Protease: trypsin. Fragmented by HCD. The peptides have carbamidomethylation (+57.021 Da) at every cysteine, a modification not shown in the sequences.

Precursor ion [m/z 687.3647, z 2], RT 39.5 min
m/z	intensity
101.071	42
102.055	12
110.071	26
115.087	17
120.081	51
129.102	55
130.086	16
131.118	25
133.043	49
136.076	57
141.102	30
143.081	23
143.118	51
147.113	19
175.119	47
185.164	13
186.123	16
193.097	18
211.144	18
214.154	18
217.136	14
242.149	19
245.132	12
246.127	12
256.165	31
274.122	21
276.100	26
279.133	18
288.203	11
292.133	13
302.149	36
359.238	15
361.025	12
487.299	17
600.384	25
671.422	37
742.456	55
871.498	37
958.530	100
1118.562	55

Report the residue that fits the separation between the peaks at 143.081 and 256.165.
The two peaks differ by 113.084; this matches leucine or isoleucine (L/I), residue mass 113.084.

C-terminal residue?
Arginine, i.e. R.

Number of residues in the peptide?
Residues: 13.

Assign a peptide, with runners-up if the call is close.
AALCSEAALQAIR
Reliability: 0.99

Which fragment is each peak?
mz,ion
958.530,y9
742.456,y7
1118.562,y10
133.043,C(cam) immonium
175.119,y1
101.071,Q immonium
671.422,y6
871.498,y8
256.165,b3
600.384,y5
143.081,b2
274.122,internal LC
242.149,internal LQ
214.154,internal LQ-CO
487.299,y4
115.087,a2
359.238,y3
246.127,internal LC-CO
102.055,E immonium
288.203,y2

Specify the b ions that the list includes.
b2 and b3.

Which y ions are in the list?
y1, y2, y3, y4, y5, y6, y7, y8, y9 and y10.

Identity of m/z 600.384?
The peak at m/z 600.384 is the ion y5, which here means the last 5 residues (LQAIR), charge 1+.

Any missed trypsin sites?
No, none.